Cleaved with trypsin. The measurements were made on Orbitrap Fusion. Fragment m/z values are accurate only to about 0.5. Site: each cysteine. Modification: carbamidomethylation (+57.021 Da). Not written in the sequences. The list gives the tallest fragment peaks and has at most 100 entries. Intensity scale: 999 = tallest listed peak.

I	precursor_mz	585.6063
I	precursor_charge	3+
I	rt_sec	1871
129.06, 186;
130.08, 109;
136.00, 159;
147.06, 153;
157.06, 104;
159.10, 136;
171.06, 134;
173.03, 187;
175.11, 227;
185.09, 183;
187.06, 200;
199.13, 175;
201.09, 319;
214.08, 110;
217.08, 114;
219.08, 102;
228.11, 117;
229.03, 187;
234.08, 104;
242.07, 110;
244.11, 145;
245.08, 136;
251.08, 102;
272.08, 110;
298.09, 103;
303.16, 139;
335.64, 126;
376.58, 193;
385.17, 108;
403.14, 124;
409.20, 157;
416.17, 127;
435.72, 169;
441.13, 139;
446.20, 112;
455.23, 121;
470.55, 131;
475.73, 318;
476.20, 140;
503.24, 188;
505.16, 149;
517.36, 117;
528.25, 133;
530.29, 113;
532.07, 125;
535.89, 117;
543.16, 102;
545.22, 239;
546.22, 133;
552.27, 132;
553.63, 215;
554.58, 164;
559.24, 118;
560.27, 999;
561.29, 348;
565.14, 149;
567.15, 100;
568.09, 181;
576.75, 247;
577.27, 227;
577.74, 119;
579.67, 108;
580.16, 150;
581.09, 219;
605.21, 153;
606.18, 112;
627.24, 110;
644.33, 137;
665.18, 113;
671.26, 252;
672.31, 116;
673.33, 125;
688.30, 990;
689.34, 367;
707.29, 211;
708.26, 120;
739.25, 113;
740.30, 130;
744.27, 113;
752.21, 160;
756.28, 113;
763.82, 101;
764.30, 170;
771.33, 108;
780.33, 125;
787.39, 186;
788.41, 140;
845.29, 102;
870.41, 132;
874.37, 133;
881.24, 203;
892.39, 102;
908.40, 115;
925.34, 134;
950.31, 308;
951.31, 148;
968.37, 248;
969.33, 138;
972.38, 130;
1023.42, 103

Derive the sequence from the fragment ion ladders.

Precursor at m/z 585.6063 and 3+, hence neutral mass 1753.797 Da.

Starting from water plus a proton (19.018), the y series reads from the C-terminus:
y1 175.11: +156.09 = R
y2 303.16: +128.05 = K/Q
y3 416.17: +113.01 = L/I
y4 503.24: +87.07 = S
y5 560.27: +57.03 = G
y6 688.30: +128.03 = K/Q
y7 787.39: +99.09 = V
y8 874.37: +86.98 = S
MH+ - last y ion: 880.43 = unidentified residues

b ions read from the N-terminal end; the starting point is a proton (1.007):
b(n) 403.14: +402.13 = unidentified residues
b(n) 605.21: +202.07 = a mass that would fit A + M, or D + S, or T + T
b(n) 752.21: +147.00 = perhaps F, or M(+15.99)
b(n) 881.24: +129.03 = E
b(n) 968.37: +87.13 = S

Reading, N- to C-terminus: <402.13><202.07><147.00>ESV(K/Q)GSL(K/Q)R (unresolved stretches are given as masses). Read L as L or I.

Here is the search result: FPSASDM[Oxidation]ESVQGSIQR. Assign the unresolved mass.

402.13 = FPSA (calculated 402.190)
202.07 = SD (calculated 202.059)
147.00 = M[Oxidation] (calculated 147.035)
Total: 1753.794 Da calculated, 1753.797 Da from the precursor.

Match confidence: very strong
Peak assignments: 560.27 -> y5+, 688.30 -> y6+, 689.34 -> y6+ M+1, 561.29 -> y5+ M+1, 475.73 -> b9-H2O++, 950.31 -> b9-H2O+, 671.26 -> y6-NH3+, 968.37 -> b9+, 175.11 -> y1+, 881.24 -> b8+, 503.24 -> y4+, 787.39 -> y7+, 752.21 -> b7+, 605.21 -> b6+, 951.31 -> b9-H2O+ M+1, 441.13 -> b8++, 303.16 -> y2+, 969.33 -> b9+ M+1, 874.37 -> y8+, 416.17 -> y3+, 403.14 -> b4+, 672.31 -> y6-NH3+ M+1, 217.08 -> a2+, 385.17 -> b4-H2O+, 157.06 -> y1-H2O+